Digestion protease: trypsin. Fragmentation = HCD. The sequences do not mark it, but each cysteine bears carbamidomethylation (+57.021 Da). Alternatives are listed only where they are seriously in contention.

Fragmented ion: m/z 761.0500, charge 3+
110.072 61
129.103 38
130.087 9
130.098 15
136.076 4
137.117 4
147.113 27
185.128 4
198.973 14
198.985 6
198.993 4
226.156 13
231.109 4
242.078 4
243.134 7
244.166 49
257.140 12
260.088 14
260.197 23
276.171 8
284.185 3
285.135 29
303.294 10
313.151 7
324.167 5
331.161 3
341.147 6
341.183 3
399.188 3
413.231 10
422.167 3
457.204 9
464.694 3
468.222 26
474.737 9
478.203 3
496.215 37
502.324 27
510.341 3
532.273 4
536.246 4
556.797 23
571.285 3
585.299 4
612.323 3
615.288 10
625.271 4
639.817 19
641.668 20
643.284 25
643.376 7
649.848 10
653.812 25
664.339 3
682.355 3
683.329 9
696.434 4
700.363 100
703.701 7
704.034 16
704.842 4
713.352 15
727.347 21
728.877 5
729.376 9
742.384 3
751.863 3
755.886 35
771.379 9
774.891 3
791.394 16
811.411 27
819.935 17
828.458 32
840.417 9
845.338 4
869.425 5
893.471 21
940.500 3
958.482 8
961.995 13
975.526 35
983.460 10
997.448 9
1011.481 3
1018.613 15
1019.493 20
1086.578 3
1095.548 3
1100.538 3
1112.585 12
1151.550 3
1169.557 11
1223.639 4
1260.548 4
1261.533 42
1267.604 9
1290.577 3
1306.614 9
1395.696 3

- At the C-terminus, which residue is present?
  The residue is lysine (K).

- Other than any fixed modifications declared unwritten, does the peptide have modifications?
  No modification to report.

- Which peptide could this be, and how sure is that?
  GDSVHFKPDSVHFKPASSNPK (0.99)

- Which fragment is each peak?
  imm. H = 110.072; y1-H2O = 129.103; y1-NH3 = 130.087; y1 = 147.113; y2-H2O = 226.156; b3-H2O = 242.078; y2 = 244.166; HF-CO internal = 257.140; b3 = 260.088; FK internal = 276.171; HF internal = 285.135; SVH internal = 324.167; b4-H2O = 341.147; y3-NH3 = 341.183; PDSV internal = 399.188; HFK internal = 413.231; PASSN internal = 457.204; a5 = 468.222; b5-H2O = 478.203; b5 = 496.215; y5 = 532.273; PDSVH internal = 536.246; y10++ = 556.797; y6-H2O = 585.299; a6 = 615.288; b6-H2O = 625.271; b6 = 643.284; y12++ = 649.848; b12++ = 653.812; y7-H2O = 682.355; y7 = 700.363; y19+++ = 703.701; y19+++ isotope = 704.034; b13++ = 727.347; y14++ = 755.886; b7 = 771.379; b14++ = 791.394; y15++ = 819.935; y8 = 828.458; y16++ = 893.471; y17++ = 961.995; y9 = 975.526; b9 = 983.460; b19++ = 1019.493; y10 = 1112.585; b11-H2O = 1151.550; b11 = 1169.557; b12 = 1306.614; y13-H2O = 1395.696